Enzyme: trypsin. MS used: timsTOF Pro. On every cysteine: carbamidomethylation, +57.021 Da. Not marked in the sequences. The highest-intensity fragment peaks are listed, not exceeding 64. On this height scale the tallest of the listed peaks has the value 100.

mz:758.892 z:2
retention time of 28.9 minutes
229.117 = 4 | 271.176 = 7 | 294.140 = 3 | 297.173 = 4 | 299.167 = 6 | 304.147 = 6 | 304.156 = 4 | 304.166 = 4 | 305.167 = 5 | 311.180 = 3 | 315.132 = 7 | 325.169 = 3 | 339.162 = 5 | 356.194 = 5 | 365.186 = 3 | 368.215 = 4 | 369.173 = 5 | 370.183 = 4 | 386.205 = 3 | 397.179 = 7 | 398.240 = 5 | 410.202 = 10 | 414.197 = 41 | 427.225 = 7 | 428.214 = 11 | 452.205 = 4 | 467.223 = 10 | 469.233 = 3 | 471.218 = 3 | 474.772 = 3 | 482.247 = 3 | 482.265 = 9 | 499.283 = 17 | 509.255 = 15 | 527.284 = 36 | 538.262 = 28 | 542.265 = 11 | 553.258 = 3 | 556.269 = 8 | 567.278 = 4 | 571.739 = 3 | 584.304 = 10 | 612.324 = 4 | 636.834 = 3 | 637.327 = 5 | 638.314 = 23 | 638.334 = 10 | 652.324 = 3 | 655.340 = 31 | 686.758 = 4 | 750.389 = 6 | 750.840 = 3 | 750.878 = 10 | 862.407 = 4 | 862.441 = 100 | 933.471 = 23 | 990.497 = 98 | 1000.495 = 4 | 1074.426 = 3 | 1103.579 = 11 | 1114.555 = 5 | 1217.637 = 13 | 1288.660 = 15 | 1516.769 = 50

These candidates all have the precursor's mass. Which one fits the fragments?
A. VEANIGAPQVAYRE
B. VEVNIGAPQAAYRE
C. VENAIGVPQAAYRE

Option A. Matches (b and y ions) = 15 for A, 6 for B and 11 for C.

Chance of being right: 0.99
Identified fragments: y2 (304.17), y3 (467.22), y4 (538.26), y5 (637.33), y7 (862.44), y8 (933.47), y9 (990.50), y10 (1103.58), y11 (1217.64), y12 (1288.66), b2 (229.12), b4 (414.20), b5 (527.28), b6 (584.30), b7 (655.34), b6-NH3 (567.28), b7-NH3 (638.31), a4 (386.21), a5 (499.28), p-NH3++ (750.39), p (1516.77), internal ANIG (356.19), internal EANI (428.21)